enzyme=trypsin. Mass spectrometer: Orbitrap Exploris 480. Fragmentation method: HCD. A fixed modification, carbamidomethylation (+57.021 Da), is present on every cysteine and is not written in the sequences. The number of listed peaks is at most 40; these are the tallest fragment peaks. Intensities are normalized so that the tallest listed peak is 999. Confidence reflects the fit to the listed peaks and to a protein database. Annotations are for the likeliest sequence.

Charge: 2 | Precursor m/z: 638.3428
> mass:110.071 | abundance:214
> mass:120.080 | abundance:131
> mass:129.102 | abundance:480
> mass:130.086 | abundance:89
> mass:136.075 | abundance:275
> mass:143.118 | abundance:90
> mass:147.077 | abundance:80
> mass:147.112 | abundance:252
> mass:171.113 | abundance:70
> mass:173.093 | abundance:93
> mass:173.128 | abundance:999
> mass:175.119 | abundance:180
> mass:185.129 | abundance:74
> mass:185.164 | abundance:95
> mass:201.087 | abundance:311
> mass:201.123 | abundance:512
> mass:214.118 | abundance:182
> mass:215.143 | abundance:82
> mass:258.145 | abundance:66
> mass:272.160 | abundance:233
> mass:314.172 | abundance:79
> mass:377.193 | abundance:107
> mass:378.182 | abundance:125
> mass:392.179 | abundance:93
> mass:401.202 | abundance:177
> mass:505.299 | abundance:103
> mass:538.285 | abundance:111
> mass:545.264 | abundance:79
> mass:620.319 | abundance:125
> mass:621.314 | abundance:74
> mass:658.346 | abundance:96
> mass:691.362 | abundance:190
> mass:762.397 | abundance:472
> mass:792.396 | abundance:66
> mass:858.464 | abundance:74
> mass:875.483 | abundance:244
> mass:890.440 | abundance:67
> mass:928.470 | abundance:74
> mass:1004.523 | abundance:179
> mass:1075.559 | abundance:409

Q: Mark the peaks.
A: [(147.112, "y1"), (505.299, "y4"), (620.319, "y5"), (691.362, "y6"), (762.397, "y7"), (875.483, "y8"), (1004.523, "y9"), (1075.559, "y10"), (538.285, "y10(2+)"), (201.123, "b2"), (272.160, "b3"), (401.202, "b4"), (129.102, "y1-H2O"), (130.086, "y1-NH3"), (258.145, "y2-H2O"), (173.128, "a2"), (173.093, "internal AE-CO"), (185.129, "internal IA"), (201.087, "internal AE"), (314.172, "internal IAE")]

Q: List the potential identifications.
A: SIAEIAADKTEK [99%]

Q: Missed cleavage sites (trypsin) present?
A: Cleavage did not occur after K9; the total is 1.

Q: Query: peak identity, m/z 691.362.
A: The signal at m/z 691.362 corresponds to y6, namely the last 6 residues (ADKTEK), charge 1+.

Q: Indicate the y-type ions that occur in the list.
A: y1, y4, y5, y6, y7, y8, y9 and y10.